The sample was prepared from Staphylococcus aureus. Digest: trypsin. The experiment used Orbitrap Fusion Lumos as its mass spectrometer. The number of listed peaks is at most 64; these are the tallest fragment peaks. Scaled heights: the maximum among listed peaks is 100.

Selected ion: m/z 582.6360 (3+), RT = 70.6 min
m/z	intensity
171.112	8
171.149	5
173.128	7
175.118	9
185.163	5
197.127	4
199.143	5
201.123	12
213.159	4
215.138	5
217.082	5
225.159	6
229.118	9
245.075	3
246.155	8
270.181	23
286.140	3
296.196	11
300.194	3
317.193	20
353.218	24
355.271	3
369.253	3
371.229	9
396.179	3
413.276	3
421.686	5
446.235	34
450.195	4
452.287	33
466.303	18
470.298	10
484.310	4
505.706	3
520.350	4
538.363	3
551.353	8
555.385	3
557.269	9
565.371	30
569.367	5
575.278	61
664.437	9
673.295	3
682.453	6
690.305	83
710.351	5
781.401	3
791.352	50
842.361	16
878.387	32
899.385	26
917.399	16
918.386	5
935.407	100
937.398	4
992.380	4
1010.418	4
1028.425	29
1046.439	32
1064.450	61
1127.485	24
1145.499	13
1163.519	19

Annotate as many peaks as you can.
y1 +R (175.118) | y2 +A (246.155) | y3 +A (317.193) | y4 +E (446.235) | y5 +E (575.278) | y6 +D (690.305) | y7 +T (791.352) | y7++ (396.179) | y8 +S (878.387) | y9 +G (935.407) | y10 +E (1064.450) | y11 +V (1163.519) | b2 +IG (171.112) | b3 +V (270.181) | b5 +LT (484.310) | b7 +VV (682.453) | y5-H2O (557.269) | y9-H2O (917.399) | y9-NH3 (918.386) | y10-H2O (1046.439) | y11-H2O (1145.499) | b5-H2O (466.303) | b6-H2O (565.371) | b7-H2O (664.437) | VV-CO internal (171.149) | TV-CO internal (173.128) | VL-CO internal (185.163) | LT-H2O internal (197.127) | VV internal (199.143) | TV internal (201.123) | VL internal (213.159) | LT internal (215.138) | TD internal (217.082) | VE internal (229.118) | DE internal (245.075) | VEG internal (286.140) | TVV internal (300.194) | GVLT internal (371.229) | VLTV internal (413.276)

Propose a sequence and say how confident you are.
1. IGVLTVVEGSTDEEAAR	high